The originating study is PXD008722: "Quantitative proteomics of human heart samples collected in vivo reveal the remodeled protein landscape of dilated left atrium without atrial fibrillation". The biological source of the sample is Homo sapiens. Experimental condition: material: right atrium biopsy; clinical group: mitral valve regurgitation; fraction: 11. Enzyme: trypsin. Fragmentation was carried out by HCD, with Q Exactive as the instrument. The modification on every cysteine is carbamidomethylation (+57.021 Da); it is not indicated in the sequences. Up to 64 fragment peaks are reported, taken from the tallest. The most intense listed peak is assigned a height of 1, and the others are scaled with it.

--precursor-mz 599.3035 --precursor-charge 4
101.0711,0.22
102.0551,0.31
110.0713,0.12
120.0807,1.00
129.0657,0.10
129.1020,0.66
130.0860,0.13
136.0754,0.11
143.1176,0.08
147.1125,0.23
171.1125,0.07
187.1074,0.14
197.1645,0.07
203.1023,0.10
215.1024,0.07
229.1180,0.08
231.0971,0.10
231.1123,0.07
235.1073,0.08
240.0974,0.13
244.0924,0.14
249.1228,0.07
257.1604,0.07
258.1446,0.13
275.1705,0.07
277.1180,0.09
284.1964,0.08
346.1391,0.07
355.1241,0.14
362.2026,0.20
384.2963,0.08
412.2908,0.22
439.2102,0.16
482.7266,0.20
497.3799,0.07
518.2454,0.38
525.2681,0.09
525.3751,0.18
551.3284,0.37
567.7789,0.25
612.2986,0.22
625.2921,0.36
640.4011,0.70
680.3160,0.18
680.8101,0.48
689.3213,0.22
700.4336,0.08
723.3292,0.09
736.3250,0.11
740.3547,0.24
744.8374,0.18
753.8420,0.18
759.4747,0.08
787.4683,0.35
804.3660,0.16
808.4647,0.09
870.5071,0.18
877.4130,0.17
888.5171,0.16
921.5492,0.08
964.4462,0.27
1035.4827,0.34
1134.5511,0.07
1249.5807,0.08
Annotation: 147.1125 -> y1 +K, 275.1705 -> y2 +Q, 362.2026 -> y3 +S, 525.2681 -> y4 +Y, 612.2986 -> y5 +S, 740.3547 -> y6 +Q, 877.4130 -> y7 +H, 439.2102 -> y7 2+, 964.4462 -> y8 +S, 482.7266 -> y8 2+, 1035.4827 -> y9 +A, 518.2454 -> y9 2+, 1134.5511 -> y10 +V, 567.7789 -> y10 2+, 1249.5807 -> y11 +D, 625.2921 -> y11 2+, 689.3213 -> y12 2+ +Q, 753.8420 -> y13 2+ +E, 804.3660 -> y14 2+ +T, 412.2908 -> b4, 525.3751 -> b5 +L, 640.4011 -> b6 +D, 787.4683 -> b7 +F, 888.5171 -> b8 +T, 129.1020 -> y1-H2O, 130.0860 -> y1-NH3, 257.1604 -> y2-H2O, 258.1446 -> y2-NH3, 723.3292 -> y6-NH3, 680.3160 -> y12-H2O 2+, 680.8101 -> y12-NH3 2+, 744.8374 -> y13-H2O 2+, 870.5071 -> b8-H2O, 384.2963 -> a4, 497.3799 -> a5, 759.4747 -> a7, 143.1176 -> int LG-CO, 171.1125 -> int LG, 187.1074 -> int DV-CO, 203.1023 -> int TE-CO, 215.1024 -> int DV, 229.1180 -> int LD, 231.0971 -> int TE, 231.1123 -> int FT-H2O, 244.0924 -> int QD, 249.1228 -> int FT, 284.1964 -> int LGI, 101.0711 -> immonium Q, 102.0551 -> immonium E, 110.0713 -> immonium H, 120.0807 -> immonium F, 136.0754 -> immonium Y
Candidate: KLGILDFTEQDVASHQSYSQK, probability 0.99
PTMs: none | Elemental formula: C105H164N28O36 | Calculated monoisotopic mass: 2393.1863 Da | Bond coverage: 17 of 20 | Protein: Hematopoietic progenitor cell antigen CD34 (CD34, P28906) | Species: Homo sapiens